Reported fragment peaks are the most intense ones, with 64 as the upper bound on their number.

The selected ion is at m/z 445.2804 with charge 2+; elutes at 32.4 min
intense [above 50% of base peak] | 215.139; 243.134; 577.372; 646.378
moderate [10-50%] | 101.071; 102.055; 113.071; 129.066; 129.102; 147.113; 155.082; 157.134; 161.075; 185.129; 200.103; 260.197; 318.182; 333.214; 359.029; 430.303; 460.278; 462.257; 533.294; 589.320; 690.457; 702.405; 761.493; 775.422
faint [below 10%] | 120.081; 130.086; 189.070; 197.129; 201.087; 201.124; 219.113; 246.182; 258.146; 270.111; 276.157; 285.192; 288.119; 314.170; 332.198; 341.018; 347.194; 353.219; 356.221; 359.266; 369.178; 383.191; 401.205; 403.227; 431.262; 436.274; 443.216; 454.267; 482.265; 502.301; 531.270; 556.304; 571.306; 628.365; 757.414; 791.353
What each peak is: {"147.11": "y1+ +K", "260.20": "y2+ +L", "359.27": "y3+ +V", "430.30": "y4+ +A", "577.37": "y5+ +F", "690.46": "y6+ +I", "761.49": "y7+ +A", "129.07": "b2+ +GA", "200.10": "b3+ +A", "129.10": "y1-H2O+", "130.09": "y1-NH3+", "101.07": "a2+", "436.27": "p-H2O++", "318.18": "internal-FAV", "332.20": "internal-AIF", "120.08": "imm(F)"}
Candidate: GAAIFAVLK (confidence 99%)
PTMs: none
Chemical formula: C43H72N10O10
Precursor mass error: +3.3 ppm
Matched intensity: 28%
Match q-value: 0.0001
Species: Methanococcus maripaludis

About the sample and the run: The study's record names Nitratidesulfovibrio vulgaris str. Hildenborough and Methanococcus maripaludis S2. The peptides result from digestion with trypsin. MS2 spectra: HCD, acquired on Orbitrap Exploris 480.